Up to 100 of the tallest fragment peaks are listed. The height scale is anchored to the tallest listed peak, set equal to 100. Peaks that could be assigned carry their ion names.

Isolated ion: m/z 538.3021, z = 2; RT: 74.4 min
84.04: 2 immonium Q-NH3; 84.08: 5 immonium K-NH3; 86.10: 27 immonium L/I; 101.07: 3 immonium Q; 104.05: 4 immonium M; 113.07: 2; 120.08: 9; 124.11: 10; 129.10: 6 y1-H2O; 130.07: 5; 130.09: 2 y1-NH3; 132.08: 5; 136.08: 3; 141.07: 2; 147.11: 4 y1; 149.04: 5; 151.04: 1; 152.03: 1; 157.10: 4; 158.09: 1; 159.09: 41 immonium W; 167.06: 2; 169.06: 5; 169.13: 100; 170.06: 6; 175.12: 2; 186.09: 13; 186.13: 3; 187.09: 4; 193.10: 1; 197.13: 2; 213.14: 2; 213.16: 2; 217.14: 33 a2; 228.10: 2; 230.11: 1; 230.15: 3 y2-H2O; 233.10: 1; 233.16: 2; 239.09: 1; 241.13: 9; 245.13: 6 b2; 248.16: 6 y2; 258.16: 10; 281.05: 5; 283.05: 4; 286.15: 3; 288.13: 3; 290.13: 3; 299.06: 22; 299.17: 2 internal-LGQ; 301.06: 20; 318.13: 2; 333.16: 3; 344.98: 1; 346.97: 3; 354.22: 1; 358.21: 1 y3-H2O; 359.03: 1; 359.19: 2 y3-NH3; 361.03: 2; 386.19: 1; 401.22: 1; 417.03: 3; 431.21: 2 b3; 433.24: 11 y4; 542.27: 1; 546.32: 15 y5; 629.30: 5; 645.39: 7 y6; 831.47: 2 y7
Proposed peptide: LMWVLGQTK [99%]
Cleavages seen: 6 of 8; Order not fixed by the main ion series: L1-M2, G6-Q7

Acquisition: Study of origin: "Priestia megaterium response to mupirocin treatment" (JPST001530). The sample was obtained from Priestia megaterium NBRC 15308 = ATCC 14581. Sample details: strain: NBRC 15308 (ATCC 14581). The sample was digested using trypsin. Recorded on Q Exactive.